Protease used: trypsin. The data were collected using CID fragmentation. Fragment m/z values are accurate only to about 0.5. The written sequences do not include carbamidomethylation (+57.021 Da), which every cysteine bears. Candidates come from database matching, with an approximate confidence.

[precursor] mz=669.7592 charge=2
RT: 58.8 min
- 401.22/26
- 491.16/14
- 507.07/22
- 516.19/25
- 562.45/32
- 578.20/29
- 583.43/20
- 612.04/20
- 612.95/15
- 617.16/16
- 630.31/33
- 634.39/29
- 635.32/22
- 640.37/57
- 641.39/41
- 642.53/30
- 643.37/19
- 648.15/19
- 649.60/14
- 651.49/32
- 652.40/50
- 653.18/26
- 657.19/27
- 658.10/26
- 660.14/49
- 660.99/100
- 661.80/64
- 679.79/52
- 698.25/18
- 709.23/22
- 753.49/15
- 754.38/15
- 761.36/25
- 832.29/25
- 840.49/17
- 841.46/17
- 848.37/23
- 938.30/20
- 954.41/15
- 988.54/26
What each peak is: 401.22: y3 +PER, 516.19: y4 +D, 630.31: y5 +N, 761.36: y6 +M, 832.29: y7 +A, 583.43: y10 2+ +DM[Oxidation]A, 507.07: b4, 578.20: b5 +A, 709.23: b6 +M, 938.30: b8 +ND, 660.99: parent-H2O 2+
Leading candidate: [Acetyl]-MDM[Oxidation]AAMNDPER (confidence 0.65); or [Acetyl]-M[Oxidation]DMAAMNDPER (confidence 0.25); or [Acetyl]-MDMAAM[Oxidation]NDPER (confidence 0.05)
The peaks do not settle the modification site.